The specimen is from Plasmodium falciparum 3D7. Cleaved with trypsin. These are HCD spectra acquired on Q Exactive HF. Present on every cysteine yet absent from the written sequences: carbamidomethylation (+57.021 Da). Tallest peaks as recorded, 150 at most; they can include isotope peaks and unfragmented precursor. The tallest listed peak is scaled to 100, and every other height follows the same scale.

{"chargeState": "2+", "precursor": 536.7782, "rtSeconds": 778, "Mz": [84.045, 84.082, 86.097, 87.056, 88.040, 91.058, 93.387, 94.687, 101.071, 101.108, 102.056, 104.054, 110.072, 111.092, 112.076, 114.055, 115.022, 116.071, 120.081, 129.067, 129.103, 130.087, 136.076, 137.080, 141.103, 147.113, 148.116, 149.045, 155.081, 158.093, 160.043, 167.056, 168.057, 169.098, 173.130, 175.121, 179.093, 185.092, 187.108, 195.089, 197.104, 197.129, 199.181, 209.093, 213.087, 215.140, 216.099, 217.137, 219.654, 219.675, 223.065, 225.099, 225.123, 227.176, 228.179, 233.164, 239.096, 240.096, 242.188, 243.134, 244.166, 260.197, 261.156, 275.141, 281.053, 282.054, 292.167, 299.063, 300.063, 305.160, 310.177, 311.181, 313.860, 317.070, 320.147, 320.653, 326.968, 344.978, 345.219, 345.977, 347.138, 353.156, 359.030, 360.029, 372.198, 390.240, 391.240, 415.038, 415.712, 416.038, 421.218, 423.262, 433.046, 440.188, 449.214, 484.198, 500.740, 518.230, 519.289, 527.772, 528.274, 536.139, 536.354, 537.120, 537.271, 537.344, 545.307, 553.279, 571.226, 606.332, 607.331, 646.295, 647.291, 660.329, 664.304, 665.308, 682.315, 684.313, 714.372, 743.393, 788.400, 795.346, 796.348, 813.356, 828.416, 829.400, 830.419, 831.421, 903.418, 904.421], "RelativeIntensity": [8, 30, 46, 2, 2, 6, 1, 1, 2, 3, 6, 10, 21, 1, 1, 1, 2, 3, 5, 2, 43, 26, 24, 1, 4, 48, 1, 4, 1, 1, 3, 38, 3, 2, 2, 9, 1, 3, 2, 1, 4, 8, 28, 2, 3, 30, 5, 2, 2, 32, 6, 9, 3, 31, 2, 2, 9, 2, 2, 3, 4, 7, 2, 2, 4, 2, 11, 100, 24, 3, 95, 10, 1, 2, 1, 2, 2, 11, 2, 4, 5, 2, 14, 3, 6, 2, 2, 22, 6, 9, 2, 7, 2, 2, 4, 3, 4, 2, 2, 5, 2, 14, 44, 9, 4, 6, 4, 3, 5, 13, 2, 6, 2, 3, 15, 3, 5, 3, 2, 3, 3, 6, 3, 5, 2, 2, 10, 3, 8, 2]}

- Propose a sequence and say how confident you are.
  ELSHSQMIK
Assignment confidence: 99%

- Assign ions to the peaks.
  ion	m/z
immonium E-H2O	84.05
immonium K-NH3	84.08
immonium L/I	86.10
immonium Q	101.07
immonium K	101.11
a1	102.06
immonium M	104.05
immonium H	110.07
y1-H2O	129.10
y1-NH3	130.09
y1	147.11
y1 iso1	148.12
a2	215.14
b2-H2O	225.12
y2-H2O	242.19
b2	243.13
y2	260.20
SQM internal	347.14
HSQ internal	353.16
y6²⁺	372.20
y3	391.24
y7²⁺	415.71
SHSQ internal	440.19
b4-H2O	449.21
HSQM internal	484.20
y4	519.29
prec-H2O²⁺	527.77
prec-H2O²⁺ iso1	528.27
y5	606.33
y5 iso1	607.33
b6-H2O	664.30
b6-H2O iso1	665.31
b6	682.32
y6	743.39
b7-H2O	795.35
b7-H2O iso1	796.35
b7	813.36
y7	830.42
y7 iso1	831.42

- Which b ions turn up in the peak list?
  b2, b6 and b7.

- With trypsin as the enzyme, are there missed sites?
  There are none.

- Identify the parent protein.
  T-complex protein 1 subunit epsilon (PF3D7_0320300, O97282), residues 228 to 236.